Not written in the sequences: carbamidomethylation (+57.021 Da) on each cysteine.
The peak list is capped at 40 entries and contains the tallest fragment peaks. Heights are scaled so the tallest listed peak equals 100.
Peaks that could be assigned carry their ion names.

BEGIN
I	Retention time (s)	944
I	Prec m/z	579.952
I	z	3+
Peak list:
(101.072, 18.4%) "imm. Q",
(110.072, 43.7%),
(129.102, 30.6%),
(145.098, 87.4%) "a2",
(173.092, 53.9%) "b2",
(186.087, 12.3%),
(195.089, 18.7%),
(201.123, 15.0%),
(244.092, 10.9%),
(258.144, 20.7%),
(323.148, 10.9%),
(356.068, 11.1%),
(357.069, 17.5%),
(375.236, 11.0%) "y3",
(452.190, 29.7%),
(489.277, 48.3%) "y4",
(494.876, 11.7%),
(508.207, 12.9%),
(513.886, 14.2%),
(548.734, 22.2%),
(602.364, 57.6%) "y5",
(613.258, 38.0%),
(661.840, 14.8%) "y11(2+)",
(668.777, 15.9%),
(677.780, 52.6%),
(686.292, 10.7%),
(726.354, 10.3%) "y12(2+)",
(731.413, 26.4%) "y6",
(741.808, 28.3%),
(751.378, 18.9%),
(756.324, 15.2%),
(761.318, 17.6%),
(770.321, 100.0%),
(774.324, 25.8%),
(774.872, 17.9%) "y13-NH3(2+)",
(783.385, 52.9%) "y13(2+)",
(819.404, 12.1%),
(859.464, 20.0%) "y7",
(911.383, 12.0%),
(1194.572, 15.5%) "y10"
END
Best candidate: TANEKSTM(ox)QELNSRL
Match confidence: 99%
Matched intensity: 41%
Cleavages seen: 9 of 14
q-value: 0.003
Protein: Keratin, type I cytoskeletal 9 (KRT9, P35527)
Precursor neutral mass: 1736.834 Da
Stretches of unproven order: T1-A2, S6-M8, S13-L15

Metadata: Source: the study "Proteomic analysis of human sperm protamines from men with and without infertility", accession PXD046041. The sample material stems from Homo sapiens. Sample details: material: sperm; extract: acid-extracted protamines, gel bands of protamine 1 and 2. Cleaved with chymotrypsin. Tandem mass spectra were obtained on Orbitrap Fusion Lumos.